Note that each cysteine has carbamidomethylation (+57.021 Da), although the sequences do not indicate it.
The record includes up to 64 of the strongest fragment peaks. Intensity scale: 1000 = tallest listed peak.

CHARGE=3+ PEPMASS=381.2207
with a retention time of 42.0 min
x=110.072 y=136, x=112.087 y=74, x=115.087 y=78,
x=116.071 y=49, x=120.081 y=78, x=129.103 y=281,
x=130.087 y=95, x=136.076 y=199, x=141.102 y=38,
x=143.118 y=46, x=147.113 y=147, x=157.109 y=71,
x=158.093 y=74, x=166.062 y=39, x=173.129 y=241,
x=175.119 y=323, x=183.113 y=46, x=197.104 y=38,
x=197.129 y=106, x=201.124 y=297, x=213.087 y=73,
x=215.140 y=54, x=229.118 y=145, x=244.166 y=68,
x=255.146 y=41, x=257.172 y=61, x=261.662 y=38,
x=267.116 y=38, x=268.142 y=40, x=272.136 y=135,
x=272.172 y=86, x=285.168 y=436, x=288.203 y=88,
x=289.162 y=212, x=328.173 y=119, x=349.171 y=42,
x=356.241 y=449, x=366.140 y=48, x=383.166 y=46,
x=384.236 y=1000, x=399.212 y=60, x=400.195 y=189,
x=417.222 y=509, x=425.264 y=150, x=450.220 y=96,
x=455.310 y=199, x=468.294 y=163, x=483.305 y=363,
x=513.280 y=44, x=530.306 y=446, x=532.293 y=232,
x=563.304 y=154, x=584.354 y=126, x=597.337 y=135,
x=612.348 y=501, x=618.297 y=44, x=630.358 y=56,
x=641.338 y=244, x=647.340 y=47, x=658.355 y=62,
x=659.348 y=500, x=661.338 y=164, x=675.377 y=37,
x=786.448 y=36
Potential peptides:
1. RQVVELQNR | secure, 99%
Formula: C47H84N18O15 | Precursor error: +3.4 ppm | Intensity explained: 63% | Backbone bonds with an ion: 7 of 8 | Source protein: Protein Hook homolog 3 (HOOK3, Q86VS8) | Measured neutral mass: 1140.640 Da | Residues the ladder does not order: R1-Q2
Peak identities:
- y1, 175.119
- y2, 289.162
- y3, 417.222
- y4, 530.306
- y5, 659.348
- b2, 285.168
- b3, 384.236
- b4, 483.305
- b5, 612.348
- y1-H2O, 157.109
- y1-NH3, 158.093
- y2-NH3, 272.136
- y3-H2O, 399.212
- y3-NH3, 400.195
- y4-NH3, 513.280
- y5-H2O, 641.338
- b2-NH3, 268.142
- a2, 257.172
- a3, 356.241
- a4, 455.310
- a5, 584.354
- internal VE-CO, 201.124
- internal VE, 229.118
- imm(R-NH3), 112.087

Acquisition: The sample derives from Homo sapiens. Sample conditions: strain: HEK293T; material: cells; method: Q Exactive, data-dependent MS/MS. Proteins were proteolysed with trypsin. These are HCD spectra.